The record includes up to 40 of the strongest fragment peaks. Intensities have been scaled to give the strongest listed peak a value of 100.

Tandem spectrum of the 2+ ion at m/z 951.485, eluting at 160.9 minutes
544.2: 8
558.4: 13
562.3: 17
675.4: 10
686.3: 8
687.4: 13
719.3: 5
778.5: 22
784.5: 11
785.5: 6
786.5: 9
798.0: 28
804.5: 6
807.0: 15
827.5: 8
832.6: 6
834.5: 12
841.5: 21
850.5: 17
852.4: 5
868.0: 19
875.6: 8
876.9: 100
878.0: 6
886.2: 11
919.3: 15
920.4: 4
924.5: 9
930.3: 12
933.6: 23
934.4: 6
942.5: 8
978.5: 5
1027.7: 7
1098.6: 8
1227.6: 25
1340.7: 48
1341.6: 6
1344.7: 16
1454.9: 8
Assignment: (+229.16)-LSQPEDQAEINTGSAL
Conf.: 0.90
Alternatives: none in contention
Mods: a TMT 6/10/11-plex tag on the N-terminus
Chemical formula: C77[13C]4H133N20[15N]O31
Matched intensity: 37%
Cleavages seen: 7 of 15
Observed mass: 1900.955 Da
Order taken from the database: L1-Q3, P4-E5, D6-Q7, T12-L16
Identified fragments:
544.2: 8 [y6-H2O]
558.4: 13 [b3]
562.3: 17 [y6]
675.4: 10 [y7]
686.3: 8 [?]
687.4: 13 [?]
719.3: 5 [?]
778.5: 22 [?]
784.5: 11 [b5]
785.5: 6 [b5 isotope]
786.5: 9 [y8-H2O]
798.0: 28 [?]
804.5: 6 [y8]
807.0: 15 [?]
827.5: 8 [?]
832.6: 6 [?]
834.5: 12 [?]
841.5: 21 [?]
850.5: 17 [?]
852.4: 5 [?]
868.0: 19 [?]
875.6: 8 [y9]
876.9: 100 [?]
878.0: 6 [?]
886.2: 11 [?]
919.3: 15 [?]
920.4: 4 [?]
924.5: 9 [?]
930.3: 12 [?]
933.6: 23 [?]
934.4: 6 [?]
942.5: 8 [parent-H2O²⁺]
978.5: 5 [?]
1027.7: 7 [b7]
1098.6: 8 [b8]
1227.6: 25 [b9]
1340.7: 48 [b10]
1341.6: 6 [b10 isotope]
1344.7: 16 [y13]
1454.9: 8 [b11]

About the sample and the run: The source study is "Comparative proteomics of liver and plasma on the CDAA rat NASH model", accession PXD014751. Origin (species): Rattus norvegicus. The sample: strain: Han Wistar (RjHan:WI); time: 12 weeks on diet; diet: CDAA and CSAA animals mixed in one TMT plex. Cleaved with trypsin. Spectra from Orbitrap Fusion Lumos, fragmentation method CID. MS2 resolution: low (0.5 m/z tolerance).